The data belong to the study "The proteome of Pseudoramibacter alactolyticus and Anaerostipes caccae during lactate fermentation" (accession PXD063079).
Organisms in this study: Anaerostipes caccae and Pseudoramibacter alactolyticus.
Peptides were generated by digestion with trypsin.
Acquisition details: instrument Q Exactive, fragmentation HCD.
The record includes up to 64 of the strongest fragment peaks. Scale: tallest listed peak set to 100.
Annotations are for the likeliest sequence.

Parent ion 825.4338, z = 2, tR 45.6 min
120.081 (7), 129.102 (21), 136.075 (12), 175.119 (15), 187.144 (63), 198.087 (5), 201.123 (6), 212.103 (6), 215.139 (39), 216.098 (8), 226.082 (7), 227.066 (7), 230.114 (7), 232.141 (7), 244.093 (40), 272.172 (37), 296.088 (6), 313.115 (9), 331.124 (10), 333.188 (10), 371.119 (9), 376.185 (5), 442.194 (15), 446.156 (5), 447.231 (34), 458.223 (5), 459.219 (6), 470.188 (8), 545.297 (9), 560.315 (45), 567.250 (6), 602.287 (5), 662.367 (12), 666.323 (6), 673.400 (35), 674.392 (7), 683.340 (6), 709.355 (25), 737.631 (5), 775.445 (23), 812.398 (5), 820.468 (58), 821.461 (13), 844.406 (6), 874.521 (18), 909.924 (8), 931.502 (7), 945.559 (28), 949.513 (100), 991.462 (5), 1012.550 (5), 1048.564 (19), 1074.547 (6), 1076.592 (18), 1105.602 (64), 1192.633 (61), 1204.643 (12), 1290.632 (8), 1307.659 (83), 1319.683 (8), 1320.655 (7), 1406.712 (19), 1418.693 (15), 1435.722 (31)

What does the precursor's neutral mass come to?
It is 1648.853 Da, since (m/z − 1.00728) × 2 gives that value.

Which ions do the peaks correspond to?
175.12 y1, 232.14 y2, 333.19 y3, 447.23 y4, 560.32 y5, 673.40 y6, 820.47 y7, 949.51 y8, 1105.60 y10, 1192.63 y11, 1307.66 y12, 1435.72 y13, 215.14 b2, 458.22 b4, 931.50 y8-H2O, 1290.63 y12-NH3, 709.36 y13-H2O^2, 683.34 b7-H2O, 187.14 a2, 198.09 int. NT-H2O, 216.10 int. NT, 244.09 int. QD, 313.12 int. QDS-H2O, 331.12 int. QDS, 376.19 int. VEF, 120.08 imm. F

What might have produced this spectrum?
TLQDSGVEFIINTGR
Confidence: 99%

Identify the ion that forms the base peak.
The ion at m/z 949.513 is y8, corresponding to the last 8 residues (EFIINTGR), charge 1+.